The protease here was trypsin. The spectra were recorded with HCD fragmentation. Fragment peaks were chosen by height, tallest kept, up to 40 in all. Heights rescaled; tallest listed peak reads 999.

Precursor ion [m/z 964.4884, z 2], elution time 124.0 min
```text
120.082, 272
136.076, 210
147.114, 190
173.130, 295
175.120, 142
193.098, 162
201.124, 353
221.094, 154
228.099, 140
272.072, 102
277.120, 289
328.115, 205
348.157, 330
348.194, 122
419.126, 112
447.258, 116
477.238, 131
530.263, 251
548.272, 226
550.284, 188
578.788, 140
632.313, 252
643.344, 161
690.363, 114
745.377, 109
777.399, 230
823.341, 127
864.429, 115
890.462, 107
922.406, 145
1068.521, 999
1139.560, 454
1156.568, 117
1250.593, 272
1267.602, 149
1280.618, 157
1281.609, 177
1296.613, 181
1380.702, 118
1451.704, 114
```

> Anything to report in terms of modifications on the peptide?
Yes (carbamidomethylation on C11 and deamidation on N14).

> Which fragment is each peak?
y1 +K = 147.11, y9 = 1068.52, y10 +A = 1139.56, y12 +LQ = 1380.70, y15²⁺ +FEA = 864.43, b2 +TV = 201.12, b3 +F = 348.19, b4 +E = 477.24, b5 +A = 548.27, y11-NH3 = 1250.59, b5-H2O = 530.26, b6-H2O = 643.34, a2 = 173.13, internal FE = 277.12, internal FEA = 348.16, immonium F = 120.08

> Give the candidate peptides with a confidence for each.
1. TVFEALQAPAC[Carbamidomethyl]HEN[Deamidated]LVK | 99%

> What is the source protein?
AP-2 complex subunit alpha-2 (AP2A2, O94973), residues 481 to 497.

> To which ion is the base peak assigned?
The peak at m/z 1068.521 is assigned to y9, which represents the last 9 residues (PACHENLVK), charge 1+.

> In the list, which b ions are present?
b2, b3, b4 and b5.